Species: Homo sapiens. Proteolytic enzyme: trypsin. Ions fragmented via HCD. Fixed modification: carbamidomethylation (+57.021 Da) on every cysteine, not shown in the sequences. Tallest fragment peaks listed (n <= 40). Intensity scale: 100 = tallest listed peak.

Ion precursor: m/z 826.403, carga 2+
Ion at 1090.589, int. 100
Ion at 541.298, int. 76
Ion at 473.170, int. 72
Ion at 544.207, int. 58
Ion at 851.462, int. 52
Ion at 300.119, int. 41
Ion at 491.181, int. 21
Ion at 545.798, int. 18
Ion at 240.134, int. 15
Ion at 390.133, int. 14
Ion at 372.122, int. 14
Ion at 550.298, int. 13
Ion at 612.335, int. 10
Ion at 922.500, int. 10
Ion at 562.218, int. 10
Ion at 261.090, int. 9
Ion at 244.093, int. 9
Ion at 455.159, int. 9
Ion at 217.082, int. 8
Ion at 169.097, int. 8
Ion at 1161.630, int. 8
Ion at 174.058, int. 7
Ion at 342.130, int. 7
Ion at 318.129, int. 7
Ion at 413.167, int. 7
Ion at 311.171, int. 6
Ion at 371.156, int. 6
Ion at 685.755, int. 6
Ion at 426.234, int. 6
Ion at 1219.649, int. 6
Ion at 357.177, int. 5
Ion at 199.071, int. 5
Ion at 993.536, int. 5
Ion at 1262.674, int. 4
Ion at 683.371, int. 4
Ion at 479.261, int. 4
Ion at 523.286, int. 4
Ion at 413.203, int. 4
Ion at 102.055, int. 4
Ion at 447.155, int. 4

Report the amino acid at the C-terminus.
Lysine, K.

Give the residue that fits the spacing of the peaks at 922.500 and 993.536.
The gap is 71.036, which matches alanine (A), residue mass 71.037.

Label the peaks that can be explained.
102.06: immonium E
169.10: internal AP
174.06: b1
199.07: internal SE-H2O
217.08: internal SE
240.13: internal APA
261.09: b2
300.12: internal SET-H2O
311.17: internal APAA
318.13: internal SET
372.12: b3-H2O
390.13: b3
426.23: y9^2+
473.17: b4-H2O
479.26: internal PAAPAA
491.18: b4
523.29: y5-H2O
541.30: y5
544.21: b5-H2O
545.80: y12^2+
562.22: b5
612.34: y6
683.37: y7
851.46: y9
922.50: y10
993.54: y11
1090.59: y12
1161.63: y13
1262.67: y14

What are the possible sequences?
(ac)-MSETAPAAPAAAPPAEK
Confidence: 0.99

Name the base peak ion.
Ion: y12. m/z: 1090.589. Corresponds to the last 12 residues (PAAPAAAPPAEK), charge 1+.

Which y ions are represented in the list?
y5, y6, y7, y9, y10, y11, y12, y13 and y14.

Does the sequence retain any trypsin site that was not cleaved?
The peptide contains none.